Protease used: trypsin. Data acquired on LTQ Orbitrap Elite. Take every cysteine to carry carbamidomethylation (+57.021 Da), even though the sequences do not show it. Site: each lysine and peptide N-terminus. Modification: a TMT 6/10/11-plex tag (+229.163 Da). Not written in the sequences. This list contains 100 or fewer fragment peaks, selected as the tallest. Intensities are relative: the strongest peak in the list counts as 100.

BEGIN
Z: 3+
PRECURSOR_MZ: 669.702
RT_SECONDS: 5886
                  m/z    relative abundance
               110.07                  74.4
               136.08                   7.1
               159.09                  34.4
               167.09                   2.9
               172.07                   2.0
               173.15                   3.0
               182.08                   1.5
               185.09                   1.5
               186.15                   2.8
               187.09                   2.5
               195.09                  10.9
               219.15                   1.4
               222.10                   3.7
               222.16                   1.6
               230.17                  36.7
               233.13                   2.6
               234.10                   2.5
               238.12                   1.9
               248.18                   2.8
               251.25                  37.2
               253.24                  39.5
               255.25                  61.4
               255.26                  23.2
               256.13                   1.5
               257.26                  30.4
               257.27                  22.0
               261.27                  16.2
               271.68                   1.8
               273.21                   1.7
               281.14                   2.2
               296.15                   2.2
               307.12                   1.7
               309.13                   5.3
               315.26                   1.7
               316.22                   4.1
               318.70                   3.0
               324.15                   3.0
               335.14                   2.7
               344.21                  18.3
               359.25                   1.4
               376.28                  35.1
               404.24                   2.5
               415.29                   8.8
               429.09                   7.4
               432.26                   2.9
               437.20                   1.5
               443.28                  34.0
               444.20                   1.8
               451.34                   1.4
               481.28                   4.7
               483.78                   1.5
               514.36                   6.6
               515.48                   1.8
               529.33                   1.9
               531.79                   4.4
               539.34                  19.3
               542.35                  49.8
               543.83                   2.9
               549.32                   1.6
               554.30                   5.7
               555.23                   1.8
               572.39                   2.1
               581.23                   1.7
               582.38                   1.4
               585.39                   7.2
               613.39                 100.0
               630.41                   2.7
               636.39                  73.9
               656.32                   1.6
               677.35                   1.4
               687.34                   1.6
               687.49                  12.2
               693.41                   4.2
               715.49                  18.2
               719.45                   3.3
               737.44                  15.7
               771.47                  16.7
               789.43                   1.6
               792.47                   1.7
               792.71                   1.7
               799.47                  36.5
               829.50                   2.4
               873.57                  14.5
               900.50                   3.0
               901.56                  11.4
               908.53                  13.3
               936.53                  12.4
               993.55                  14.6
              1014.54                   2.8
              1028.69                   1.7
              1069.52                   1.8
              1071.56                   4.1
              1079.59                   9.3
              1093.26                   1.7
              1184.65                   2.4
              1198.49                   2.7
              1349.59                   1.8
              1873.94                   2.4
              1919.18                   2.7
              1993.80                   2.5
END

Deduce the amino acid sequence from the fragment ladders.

The precursor's neutral mass is 2006.084 Da, given m/z 669.702 and charge 3+.

Beginning at water plus a proton (19.018), read the y ions from the C-terminus:
y1 376.28: +357.26 = K(+229.16)
y2 539.34: +163.06 = Y
y3 636.39: +97.05 = P
y4 737.44: +101.05 = T
y5 900.50: +163.06 = Y
y6 1014.54: +114.04 = N
Going from the last y ion to the whole peptide (MH+): 992.55 = an unassigned stretch

b series, read from the N-terminus, beginning at a proton (1.007):
b1 344.21: +343.20 = N with the terminal +229.16
b2 443.28: +99.07 = V
b3 542.35: +99.07 = V
b4 613.39: +71.04 = A
b5 799.47: +186.08 = W
b6 936.53: +137.06 = H
b7 993.55: +57.02 = G

The matching sequence is NVVAWHGNYTPYK, which has a calculated mass of 2006.078 Da.

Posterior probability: 0.99
Explained peaks:
y1	376.28
y2	539.34
y3	636.39
y3++	318.70
y4	737.44
y5	900.50
y6	1014.54
b1	344.21
b2	443.28
b3	542.35
b4	613.39
b5	799.47
b6	936.53
b7	993.55
b8++	554.30
y1-NH3	359.25
b10-H2O++	677.35
a1	316.22
a2	415.29
a3	514.36
a4	585.39
a5	771.47
a6	908.53
internal HG-CO	167.09
internal GN	172.07
internal HG	195.09
internal WH-CO	296.15
internal HGN	309.13
internal WH	324.15
internal GNY	335.14
imm. H	110.07
imm. Y	136.08
imm. W	159.09
intact tag	230.17